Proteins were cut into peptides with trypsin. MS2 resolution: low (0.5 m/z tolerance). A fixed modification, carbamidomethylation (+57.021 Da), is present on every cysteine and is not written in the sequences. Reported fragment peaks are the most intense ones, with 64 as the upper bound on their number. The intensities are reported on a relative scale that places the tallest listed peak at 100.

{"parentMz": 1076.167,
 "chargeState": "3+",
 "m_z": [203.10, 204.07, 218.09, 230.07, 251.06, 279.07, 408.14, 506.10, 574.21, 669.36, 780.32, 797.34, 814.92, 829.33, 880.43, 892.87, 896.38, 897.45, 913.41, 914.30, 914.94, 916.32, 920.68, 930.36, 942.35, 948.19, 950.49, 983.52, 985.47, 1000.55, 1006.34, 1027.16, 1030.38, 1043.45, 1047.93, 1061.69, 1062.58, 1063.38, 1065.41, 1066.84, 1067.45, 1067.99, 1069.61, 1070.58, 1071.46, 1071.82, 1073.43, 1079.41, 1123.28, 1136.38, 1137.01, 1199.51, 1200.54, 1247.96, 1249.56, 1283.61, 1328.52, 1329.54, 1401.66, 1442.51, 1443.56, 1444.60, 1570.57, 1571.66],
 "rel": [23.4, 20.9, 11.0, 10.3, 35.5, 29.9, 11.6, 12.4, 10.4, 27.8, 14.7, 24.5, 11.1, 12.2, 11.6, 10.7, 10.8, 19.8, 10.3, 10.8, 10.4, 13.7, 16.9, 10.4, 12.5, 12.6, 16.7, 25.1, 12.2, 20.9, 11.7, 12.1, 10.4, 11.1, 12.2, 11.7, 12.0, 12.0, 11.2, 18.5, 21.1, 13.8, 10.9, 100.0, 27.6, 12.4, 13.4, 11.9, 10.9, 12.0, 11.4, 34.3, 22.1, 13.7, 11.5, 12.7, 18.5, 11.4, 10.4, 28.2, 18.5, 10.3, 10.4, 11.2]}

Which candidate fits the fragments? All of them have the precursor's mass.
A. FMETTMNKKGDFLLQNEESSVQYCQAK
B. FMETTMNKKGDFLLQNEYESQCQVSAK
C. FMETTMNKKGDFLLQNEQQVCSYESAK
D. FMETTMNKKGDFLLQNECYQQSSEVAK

Answer: A, FMETTMNKKGDFLLQNEESSVQYCQAK. Count of matched b and y ions: 18 for A, 13 for B, 13 for C and 12 for D.

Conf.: 0.99
Matched peaks: 218.09 = y2, 506.10 = y4, 669.36 = y5, 797.34 = y6, 896.38 = y7, 1199.51 = y10, 1328.52 = y11, 1442.51 = y12, 1570.57 = y13, 1030.38 = y17++, 279.07 = b2, 408.14 = b3, 1283.61 = b11, 892.87 = b15++, 1079.41 = b18++, 780.32 = y6-NH3, 251.06 = a2, 983.52 = y8 or b8, 1200.54 = y10 13C, 1329.54 = y11 13C, 1443.56 = y12 13C, 1571.66 = y13 13C